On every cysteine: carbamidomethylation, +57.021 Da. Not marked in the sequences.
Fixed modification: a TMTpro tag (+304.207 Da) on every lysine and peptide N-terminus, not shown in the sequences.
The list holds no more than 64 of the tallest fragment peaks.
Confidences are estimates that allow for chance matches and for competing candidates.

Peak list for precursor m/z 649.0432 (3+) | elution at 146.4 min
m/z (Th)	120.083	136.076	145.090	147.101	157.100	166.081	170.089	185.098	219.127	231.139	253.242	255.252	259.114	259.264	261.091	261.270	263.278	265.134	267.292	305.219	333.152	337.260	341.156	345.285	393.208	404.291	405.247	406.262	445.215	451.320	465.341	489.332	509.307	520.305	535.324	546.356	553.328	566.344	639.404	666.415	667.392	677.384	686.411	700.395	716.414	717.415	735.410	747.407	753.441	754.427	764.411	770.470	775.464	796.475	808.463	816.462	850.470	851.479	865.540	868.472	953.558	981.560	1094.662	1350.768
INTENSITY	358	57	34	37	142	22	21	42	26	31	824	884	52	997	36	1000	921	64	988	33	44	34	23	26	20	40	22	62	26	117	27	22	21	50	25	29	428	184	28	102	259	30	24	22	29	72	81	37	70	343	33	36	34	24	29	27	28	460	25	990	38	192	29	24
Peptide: TFISDLLPSTDK
Probability correct: 99%
Lower-ranked matches: none
Mods: only the fixed ones; Chemical formula: C76[13C]14H147N15[15N]4O27; Calculated mass: 1944.1065 Da; Backbone bonds with an ion: 11 of 11; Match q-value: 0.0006; Measured neutral mass: 1944.108 Da; Residues whose order the peaks leave open: none
Peak assignments: 868.472 is b5, 851.479 is y5, 553.328 is b2, 120.083 is imm F, 754.427 is y4, 667.392 is y3, 981.560 is b6, 566.344 is y2, 451.320 is y1, 666.415 is b3, 753.441 is b4, 406.262 is b1, 953.558 is a6, 850.470 is b5-H2O, 535.324 is b2-H2O

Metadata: The sample analysed here came from Cricetulus griseus. Conditions of this sample: run type: fraction series; strain: CHO-K1 GS; material: cells; extract: tryptic peptides, high pH reversed-phase fraction; fraction: fraction 3. Digested with trypsin. MS used: timsTOF Pro.